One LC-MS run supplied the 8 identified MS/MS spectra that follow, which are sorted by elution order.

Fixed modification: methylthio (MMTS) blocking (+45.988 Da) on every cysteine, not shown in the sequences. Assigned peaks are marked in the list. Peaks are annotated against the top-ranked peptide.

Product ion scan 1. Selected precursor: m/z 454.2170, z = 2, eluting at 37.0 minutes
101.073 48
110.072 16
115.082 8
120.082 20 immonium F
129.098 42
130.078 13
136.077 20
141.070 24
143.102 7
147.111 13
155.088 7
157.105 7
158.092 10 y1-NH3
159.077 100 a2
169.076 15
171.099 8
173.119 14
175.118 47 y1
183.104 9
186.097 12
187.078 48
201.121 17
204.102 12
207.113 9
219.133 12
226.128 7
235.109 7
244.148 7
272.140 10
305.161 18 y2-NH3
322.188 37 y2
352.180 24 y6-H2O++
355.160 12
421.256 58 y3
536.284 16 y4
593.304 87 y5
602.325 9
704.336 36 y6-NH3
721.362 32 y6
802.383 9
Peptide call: DAQGDVFR, 0.99
PTMs: none
Order not shown by the fragments: D1-A2

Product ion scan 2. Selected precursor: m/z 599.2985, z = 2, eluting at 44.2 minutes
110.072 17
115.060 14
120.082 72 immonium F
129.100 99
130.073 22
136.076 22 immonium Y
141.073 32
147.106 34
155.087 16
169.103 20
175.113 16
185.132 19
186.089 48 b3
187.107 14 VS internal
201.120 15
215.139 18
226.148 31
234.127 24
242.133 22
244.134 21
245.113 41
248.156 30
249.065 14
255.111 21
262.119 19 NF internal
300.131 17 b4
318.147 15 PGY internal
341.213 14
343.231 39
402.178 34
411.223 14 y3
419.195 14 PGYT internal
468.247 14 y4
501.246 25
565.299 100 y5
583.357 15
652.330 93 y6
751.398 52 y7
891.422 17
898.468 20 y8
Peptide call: GGANFVSPGYTK, 0.99
PTMs: none
Order not shown by the fragments: G1-A3, Y10-K12

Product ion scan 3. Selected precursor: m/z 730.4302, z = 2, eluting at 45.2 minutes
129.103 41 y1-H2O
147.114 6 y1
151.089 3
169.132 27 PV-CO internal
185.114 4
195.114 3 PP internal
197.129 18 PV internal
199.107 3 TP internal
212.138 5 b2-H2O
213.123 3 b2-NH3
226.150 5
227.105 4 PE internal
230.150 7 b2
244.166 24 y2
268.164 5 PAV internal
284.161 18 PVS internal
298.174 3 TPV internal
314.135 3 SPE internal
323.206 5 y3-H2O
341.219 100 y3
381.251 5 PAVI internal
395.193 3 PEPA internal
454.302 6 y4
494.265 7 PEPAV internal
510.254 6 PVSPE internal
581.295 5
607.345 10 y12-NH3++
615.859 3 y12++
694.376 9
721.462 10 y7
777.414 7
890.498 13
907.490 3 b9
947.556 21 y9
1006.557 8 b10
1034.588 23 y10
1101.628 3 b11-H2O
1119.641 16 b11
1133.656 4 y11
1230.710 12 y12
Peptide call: KTPVSPEPAVIPPK, 0.99
PTMs: none
Order not shown by the fragments: K1-T2, P6-E7, P8-A9

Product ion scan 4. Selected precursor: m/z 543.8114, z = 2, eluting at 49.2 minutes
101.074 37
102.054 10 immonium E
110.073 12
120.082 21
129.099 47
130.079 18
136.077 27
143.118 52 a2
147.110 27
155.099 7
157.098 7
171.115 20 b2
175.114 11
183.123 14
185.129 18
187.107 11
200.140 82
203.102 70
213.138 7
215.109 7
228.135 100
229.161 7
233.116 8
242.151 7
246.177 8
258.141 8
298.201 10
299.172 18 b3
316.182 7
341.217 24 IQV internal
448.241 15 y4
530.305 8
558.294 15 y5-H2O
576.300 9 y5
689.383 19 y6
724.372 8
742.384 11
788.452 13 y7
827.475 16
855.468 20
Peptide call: GIQVLQTAEK, 0.99
PTMs: none
Order not shown by the fragments: G1-I2, T7-K10

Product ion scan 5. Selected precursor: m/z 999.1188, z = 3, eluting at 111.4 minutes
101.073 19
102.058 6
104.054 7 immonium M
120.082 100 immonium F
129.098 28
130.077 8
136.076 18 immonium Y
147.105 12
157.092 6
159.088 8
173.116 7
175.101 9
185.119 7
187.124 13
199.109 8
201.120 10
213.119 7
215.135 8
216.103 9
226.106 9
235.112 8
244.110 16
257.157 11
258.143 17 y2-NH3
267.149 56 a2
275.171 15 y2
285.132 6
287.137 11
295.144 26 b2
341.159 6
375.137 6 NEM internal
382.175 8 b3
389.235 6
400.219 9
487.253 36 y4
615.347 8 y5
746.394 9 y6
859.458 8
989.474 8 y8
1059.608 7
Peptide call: FFSSQSENEMISLDEYVENMKPDQK, 0.90
PTMs: none
Order not shown by the fragments: S4-V17, E18-N19, P22-D23, Q24-K25

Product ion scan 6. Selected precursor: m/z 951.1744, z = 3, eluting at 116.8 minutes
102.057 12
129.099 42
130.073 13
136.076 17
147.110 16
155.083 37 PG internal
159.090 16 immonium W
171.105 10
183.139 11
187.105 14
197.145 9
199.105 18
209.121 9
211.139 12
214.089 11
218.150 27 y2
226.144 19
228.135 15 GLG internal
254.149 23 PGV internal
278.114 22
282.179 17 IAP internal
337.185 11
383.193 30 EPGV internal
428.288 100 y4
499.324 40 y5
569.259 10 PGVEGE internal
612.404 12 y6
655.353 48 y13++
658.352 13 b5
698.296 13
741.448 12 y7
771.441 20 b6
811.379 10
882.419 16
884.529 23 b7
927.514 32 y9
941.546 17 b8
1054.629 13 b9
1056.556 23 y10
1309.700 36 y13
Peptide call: KWETLLLGLGASGSEPGVEGEEIAPLAK, 0.90
PTMs: none
Order not shown by the fragments: K1-L5, G10-E15, P16-V18, G20-E21, P25-L26, A27-K28

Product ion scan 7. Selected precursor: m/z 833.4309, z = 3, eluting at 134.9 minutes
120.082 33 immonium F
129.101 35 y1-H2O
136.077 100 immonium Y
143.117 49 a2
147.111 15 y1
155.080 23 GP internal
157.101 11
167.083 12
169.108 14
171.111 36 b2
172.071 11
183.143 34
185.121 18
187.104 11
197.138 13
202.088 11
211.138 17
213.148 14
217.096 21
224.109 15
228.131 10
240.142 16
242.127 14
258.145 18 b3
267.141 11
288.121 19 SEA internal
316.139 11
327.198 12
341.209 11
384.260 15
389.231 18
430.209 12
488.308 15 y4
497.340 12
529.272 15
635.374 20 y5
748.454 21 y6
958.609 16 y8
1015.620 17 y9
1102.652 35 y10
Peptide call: AVSEASSNFGPSYVSGPILFVLEK, 0.90
PTMs: none
Order not shown by the fragments: A1-V2, E4-V14, P17-I18, V21-E23

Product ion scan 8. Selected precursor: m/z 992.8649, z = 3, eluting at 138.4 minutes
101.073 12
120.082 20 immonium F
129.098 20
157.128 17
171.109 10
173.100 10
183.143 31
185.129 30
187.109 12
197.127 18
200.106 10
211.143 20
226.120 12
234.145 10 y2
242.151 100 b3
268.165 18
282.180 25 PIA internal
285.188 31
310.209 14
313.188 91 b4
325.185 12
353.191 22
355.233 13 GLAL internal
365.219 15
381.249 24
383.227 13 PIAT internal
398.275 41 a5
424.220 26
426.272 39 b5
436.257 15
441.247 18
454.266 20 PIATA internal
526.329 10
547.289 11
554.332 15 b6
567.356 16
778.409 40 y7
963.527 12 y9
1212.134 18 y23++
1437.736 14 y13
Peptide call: AGLALQPIATALFANSPFTEGKPNGYLSK, 0.90
PTMs: none
Order not shown by the fragments: A1-L3, P7-S16, P17-E20, G21-K22, P23-L27, S28-K29

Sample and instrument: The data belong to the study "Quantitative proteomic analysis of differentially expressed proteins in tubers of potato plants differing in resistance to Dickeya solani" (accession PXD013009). organism=Solanum tuberosum. Experimental condition: material: tuber tissue. Protease: trypsin. Mass spectrometer used: Q Exactive.